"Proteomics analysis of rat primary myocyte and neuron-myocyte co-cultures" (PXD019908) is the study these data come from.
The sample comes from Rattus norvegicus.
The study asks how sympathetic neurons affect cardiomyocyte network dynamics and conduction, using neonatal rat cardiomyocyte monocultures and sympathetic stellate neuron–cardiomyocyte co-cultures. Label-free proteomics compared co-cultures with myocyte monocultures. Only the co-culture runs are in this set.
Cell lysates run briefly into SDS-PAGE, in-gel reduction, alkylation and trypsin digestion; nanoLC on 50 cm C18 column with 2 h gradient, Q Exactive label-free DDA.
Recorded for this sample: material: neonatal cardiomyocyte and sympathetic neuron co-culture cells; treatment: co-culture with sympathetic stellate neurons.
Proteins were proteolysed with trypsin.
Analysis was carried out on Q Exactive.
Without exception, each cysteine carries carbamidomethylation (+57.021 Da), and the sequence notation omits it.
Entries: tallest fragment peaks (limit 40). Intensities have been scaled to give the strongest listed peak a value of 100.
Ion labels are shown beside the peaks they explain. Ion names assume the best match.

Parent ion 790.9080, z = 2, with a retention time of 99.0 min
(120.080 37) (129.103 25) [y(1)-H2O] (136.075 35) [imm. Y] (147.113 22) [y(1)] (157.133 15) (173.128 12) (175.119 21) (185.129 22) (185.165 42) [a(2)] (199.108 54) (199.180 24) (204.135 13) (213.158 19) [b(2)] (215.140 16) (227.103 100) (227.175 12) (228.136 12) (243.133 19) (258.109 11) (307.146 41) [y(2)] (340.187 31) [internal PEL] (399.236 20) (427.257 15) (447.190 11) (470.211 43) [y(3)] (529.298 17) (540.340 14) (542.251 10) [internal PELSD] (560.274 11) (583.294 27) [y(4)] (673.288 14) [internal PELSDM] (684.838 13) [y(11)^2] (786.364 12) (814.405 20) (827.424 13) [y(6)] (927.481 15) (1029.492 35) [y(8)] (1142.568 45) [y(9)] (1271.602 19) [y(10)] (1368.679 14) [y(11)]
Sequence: LVPELSDMIIYCK (prob. 0.99)
Mods: only the fixed ones
Calculated monoisotopic mass: 1579.7990 Da
Matched intensity: 47%
Cleavages seen: 9 of 12
Source protein: 1-phosphatidylinositol 4,5-bisphosphate phosphodiesterase delta-1 (Plcd1, P10688)
Residues: 488-500
Species: Rattus norvegicus